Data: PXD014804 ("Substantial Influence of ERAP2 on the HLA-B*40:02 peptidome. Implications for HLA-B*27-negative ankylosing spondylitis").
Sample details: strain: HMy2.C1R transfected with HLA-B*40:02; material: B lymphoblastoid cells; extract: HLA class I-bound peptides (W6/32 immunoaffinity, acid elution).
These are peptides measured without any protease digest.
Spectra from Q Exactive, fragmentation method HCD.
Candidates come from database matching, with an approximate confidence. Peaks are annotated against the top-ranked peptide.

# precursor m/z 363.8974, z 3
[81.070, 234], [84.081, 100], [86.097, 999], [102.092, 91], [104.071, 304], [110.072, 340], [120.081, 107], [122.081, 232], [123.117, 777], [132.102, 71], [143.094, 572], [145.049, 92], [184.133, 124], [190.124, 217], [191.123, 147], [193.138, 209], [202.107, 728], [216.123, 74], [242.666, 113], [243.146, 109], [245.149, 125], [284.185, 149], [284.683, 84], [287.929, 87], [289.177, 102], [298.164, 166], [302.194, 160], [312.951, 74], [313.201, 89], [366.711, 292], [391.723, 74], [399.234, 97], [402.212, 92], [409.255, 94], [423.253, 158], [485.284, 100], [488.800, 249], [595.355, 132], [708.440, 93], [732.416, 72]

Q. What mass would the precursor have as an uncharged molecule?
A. The m/z less the proton mass (1.00728), all multiplied by 3, is 1088.670 Da.

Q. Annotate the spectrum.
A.
imm L/I 86.097
imm H 110.072
y1 132.102
b3 399.234
b7++ 423.253
y8++ 488.800
b6 708.440

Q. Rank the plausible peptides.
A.
#1 LERLPVHLL, 99%

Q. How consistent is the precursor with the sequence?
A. Taking 363.8975 as the calculated m/z, the error equals -0.2 ppm.

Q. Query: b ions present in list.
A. b3, b6 and b7.